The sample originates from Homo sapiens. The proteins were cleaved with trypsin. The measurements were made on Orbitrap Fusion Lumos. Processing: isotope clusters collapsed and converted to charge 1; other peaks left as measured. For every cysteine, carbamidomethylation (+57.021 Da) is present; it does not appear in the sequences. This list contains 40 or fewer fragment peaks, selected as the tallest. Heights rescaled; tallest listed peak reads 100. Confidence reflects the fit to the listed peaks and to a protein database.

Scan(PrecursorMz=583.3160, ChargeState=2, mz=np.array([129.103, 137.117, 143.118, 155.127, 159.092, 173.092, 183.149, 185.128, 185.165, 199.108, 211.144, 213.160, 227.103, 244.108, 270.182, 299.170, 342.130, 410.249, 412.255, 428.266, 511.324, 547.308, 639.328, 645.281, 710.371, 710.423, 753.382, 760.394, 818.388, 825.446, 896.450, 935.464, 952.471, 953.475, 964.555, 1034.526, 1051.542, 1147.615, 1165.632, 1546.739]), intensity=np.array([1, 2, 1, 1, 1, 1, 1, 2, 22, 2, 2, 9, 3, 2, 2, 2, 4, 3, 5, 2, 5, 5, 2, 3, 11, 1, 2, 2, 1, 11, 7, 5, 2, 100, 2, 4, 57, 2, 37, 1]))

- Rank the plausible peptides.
  1. IVGWYHTGPK[Label:13C(6)15N(2)] (confidence 99%)

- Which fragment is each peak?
  137.117 y1-H2O; 155.127 y1; 159.092 W immonium; 185.165 a2; 213.160 b2; 244.108 internal GW; 270.182 b3; 410.249 y4; 547.308 y5; 710.371 y6; 896.450 y7; 935.464 y8-H2O; 953.475 y8; 1034.526 y9-H2O; 1165.632 precursor